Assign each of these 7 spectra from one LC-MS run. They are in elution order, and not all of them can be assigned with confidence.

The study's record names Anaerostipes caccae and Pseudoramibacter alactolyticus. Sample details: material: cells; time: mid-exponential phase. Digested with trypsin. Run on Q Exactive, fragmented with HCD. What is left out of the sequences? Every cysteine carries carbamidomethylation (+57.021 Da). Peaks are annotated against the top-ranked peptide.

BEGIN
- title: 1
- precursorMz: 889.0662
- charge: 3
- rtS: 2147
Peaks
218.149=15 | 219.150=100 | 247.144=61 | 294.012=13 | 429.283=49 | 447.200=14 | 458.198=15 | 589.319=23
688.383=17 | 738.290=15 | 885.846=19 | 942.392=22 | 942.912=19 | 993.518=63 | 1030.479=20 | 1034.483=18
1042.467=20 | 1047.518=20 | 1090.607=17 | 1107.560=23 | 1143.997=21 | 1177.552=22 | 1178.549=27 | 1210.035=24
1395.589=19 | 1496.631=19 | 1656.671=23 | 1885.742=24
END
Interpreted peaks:
m/z 429.283: y4
m/z 589.319: y5 +C
m/z 688.383: y6 +V
m/z 1034.483: y9 +CAN(+0.98)
m/z 1178.549: y11 +GS
m/z 1395.589: y13 +GC
m/z 1496.631: y14 +T
m/z 1656.671: y15 +C
m/z 1143.997: y21²⁺
m/z 247.144: b2 +FV
m/z 219.150: a2
Proposed sequence: FVMTTTVLDCTGCGSCAN(+0.98)VCPGKK via the M+1 peak (prob. 0.55) or FVMTTTVLDCTGCGSCANVCPGKK via the M+2 peak (prob. 0.35)
A deamidated peptide is hard to tell from a heavier isotope of the unmodified one.

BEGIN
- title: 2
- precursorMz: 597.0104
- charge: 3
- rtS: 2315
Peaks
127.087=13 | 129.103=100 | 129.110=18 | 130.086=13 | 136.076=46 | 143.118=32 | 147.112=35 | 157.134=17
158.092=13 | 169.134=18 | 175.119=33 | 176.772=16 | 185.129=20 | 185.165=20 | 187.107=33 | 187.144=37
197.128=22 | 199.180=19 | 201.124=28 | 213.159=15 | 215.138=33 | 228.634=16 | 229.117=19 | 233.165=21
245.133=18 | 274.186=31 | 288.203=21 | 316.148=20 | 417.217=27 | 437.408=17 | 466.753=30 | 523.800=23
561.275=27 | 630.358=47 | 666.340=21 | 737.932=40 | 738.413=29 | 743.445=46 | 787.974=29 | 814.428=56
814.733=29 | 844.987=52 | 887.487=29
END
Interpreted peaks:
m/z 175.119: y1 +R
m/z 274.186: y2 +V
m/z 630.358: y5 +NIE
m/z 743.445: y6 +L
m/z 737.932: y12²⁺
m/z 844.987: y14²⁺ +DV
m/z 417.217: b7²⁺
m/z 466.753: b8²⁺ +V
m/z 158.092: y1-NH3
m/z 187.107: a2
Proposed sequence: VDVHRPEVLLNIEVR via the M+1 peak (prob. 0.99)
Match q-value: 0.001

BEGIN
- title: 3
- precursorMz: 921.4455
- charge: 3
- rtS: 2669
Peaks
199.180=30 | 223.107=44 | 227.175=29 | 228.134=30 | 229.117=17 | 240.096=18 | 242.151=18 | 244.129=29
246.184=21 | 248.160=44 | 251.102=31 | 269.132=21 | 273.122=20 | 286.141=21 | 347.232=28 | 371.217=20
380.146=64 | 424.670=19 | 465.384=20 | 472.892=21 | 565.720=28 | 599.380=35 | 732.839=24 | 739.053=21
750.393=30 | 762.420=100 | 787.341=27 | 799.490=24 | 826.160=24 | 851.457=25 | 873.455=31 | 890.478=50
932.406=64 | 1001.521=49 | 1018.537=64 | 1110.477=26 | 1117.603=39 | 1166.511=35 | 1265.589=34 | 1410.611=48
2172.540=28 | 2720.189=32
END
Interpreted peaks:
m/z 248.160: y2 +TK
m/z 347.232: y3 +V
m/z 762.420: y8
m/z 890.478: y9 +Q
m/z 1018.537: y10 +Q
m/z 1117.603: y11 +V
m/z 251.102: b2 +SY
m/z 380.146: b3 +E
m/z 1410.611: b12
m/z 787.341: b13²⁺ +Y
m/z 873.455: y9-NH3
m/z 1001.521: y10-NH3
m/z 223.107: a2
m/z 228.134: int(VQ)
m/z 229.117: int(EV)
Proposed sequence: SYEVPKFADEEDYAVQQGAGMVVTK via the M+1 peak (prob. 0.90)
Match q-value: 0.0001

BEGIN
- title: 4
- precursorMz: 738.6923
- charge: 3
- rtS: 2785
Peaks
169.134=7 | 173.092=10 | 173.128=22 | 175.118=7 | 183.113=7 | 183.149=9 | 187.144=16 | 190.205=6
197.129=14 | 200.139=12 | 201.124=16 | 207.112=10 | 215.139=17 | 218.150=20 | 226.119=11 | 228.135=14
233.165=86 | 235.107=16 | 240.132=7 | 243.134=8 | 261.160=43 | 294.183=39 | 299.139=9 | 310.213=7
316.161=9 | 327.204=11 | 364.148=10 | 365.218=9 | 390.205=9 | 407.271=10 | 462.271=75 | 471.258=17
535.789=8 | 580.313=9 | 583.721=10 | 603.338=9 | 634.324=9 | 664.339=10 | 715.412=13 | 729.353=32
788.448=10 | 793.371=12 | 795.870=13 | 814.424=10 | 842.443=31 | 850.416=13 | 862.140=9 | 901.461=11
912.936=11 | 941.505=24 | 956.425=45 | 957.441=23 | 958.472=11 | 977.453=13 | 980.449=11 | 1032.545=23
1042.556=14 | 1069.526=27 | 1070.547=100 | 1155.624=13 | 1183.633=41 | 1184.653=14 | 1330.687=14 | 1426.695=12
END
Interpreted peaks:
m/z 218.150: y2 +AK
m/z 365.218: y3 +F
m/z 183.113: y3²⁺
m/z 462.271: y4 +P
m/z 664.339: y6 +SD
m/z 793.371: y7 +E
m/z 956.425: y8 +Y
m/z 1069.526: y9 +I
m/z 1426.695: y12 +DNK
m/z 261.160: b2 +FL
m/z 390.205: b3 +E
m/z 200.139: y2-H2O
m/z 201.124: y2-NH3
m/z 233.165: a2
m/z 364.148: int(EAY)
m/z 471.258: int(DNKI)
Proposed sequence: FLEAYYDNKIYESDPFAK via the M+1 peak (prob. 0.65) or FLEAYYDN(+0.98)KIYESDPFAK (prob. 0.35)
A deamidated peptide is hard to tell from a heavier isotope of the unmodified one.

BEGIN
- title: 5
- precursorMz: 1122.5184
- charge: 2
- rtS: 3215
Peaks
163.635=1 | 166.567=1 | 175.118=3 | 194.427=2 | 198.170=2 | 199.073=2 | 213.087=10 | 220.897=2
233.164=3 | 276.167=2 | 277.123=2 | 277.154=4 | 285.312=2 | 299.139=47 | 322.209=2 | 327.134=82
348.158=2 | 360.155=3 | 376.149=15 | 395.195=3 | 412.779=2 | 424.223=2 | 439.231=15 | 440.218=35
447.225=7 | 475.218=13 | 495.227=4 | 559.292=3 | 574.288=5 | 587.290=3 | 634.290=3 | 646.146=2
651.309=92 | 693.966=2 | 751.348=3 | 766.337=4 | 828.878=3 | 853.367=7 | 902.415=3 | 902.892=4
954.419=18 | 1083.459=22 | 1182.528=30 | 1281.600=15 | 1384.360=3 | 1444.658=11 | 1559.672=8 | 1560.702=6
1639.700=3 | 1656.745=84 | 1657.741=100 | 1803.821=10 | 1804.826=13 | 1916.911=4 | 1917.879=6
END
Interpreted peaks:
m/z 175.118: y1 +R
m/z 276.167: y2 +T
m/z 439.231: y3 +Y
m/z 651.309: y5 +PD
m/z 766.337: y6 +D
m/z 853.367: y7 +S
m/z 954.419: y8 +T
m/z 1083.459: y9 +E
m/z 1182.528: y10 +V
m/z 1281.600: y11 +V
m/z 1444.658: y12 +Y
m/z 1559.672: y13 +D
m/z 1656.745: y14 +P
m/z 828.878: y14²⁺
m/z 1803.821: y15 +F
m/z 902.415: y15²⁺
m/z 1916.911: y16 +L
m/z 327.134: b2 +YY
m/z 440.218: b3 +L
m/z 587.290: b4 +F
m/z 634.290: y5-NH3
m/z 1639.700: y14-NH3
m/z 299.139: a2
m/z 559.292: a4
m/z 213.087: int(PD)
m/z 277.154: int(YL)
m/z 360.155: int(FPD)
m/z 376.149: int(PDY)
m/z 424.223: int(YLF)
m/z 475.218: int(PDYV)
m/z 574.288: int(PDYVV)
m/z 1657.741: y14 isotope
m/z 1804.826: y15 isotope
Proposed sequence: YYLFPDYVVETSDPDYTR via the M+1 peak (prob. 0.99)
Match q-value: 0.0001

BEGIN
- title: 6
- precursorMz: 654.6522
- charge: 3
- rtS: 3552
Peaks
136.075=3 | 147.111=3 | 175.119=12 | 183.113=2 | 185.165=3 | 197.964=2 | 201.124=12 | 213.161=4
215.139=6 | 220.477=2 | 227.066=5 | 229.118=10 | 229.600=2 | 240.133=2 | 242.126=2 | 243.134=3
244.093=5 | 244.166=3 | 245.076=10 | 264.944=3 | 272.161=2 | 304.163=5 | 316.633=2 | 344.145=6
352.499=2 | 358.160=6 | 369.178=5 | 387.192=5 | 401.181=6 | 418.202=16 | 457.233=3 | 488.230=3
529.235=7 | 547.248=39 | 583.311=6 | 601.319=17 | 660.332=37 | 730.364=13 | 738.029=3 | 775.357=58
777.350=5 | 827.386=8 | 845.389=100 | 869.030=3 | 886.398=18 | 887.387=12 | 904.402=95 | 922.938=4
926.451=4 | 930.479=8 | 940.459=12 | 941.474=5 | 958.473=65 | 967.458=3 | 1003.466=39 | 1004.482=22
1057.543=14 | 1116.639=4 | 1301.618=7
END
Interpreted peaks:
m/z 175.119: y1 +R
m/z 304.163: y2 +E
m/z 418.202: y3 +N
m/z 547.248: y4 +E
m/z 660.332: y5 +L
m/z 775.357: y6 +D
m/z 904.402: y7 +E
m/z 1003.466: y8 +V
m/z 387.192: b3 +KEE
m/z 488.230: b4 +T
m/z 601.319: b5 +L
m/z 730.364: b6 +E
m/z 845.389: b7 +D
m/z 958.473: b8 +I
m/z 1057.543: b9 +V
m/z 1301.618: b11 +ED
m/z 401.181: y3-NH3
m/z 529.235: y4-H2O
m/z 886.398: y7-H2O
m/z 887.387: y7-NH3
m/z 240.133: b2-H2O
m/z 369.178: b3-H2O
m/z 583.311: b5-H2O
m/z 827.386: b7-H2O
m/z 940.459: b8-H2O
m/z 930.479: a8
m/z 185.165: int(IV-CO)
m/z 201.124: int(DI-CO)
m/z 213.161: int(IV)
m/z 215.139: int(TL)
m/z 227.066: int(ED-H2O)
m/z 229.118: int(DI)
m/z 243.134: int(LE)
m/z 244.093: int(EN)
m/z 245.076: int(ED)
m/z 344.145: int(VED)
m/z 358.160: int(LED)
m/z 457.233: int(EDIV)
Proposed sequence: KEETLEDIVEDLENER via the M+1 peak (prob. 0.99)
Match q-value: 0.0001

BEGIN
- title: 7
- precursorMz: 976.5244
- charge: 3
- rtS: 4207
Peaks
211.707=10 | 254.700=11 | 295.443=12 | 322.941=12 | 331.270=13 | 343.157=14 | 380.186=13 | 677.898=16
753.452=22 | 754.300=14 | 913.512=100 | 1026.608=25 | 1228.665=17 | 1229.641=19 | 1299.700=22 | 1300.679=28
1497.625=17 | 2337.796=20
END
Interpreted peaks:
m/z 913.512: y8
m/z 1026.608: y9 +I
m/z 1228.665: y11 +SD
m/z 1299.700: y12 +A
m/z 753.452: b7
Proposed sequence: KDSPLIVGLGSGENFIASDIPAILDQTR via the M+1 peak (prob. 0.55)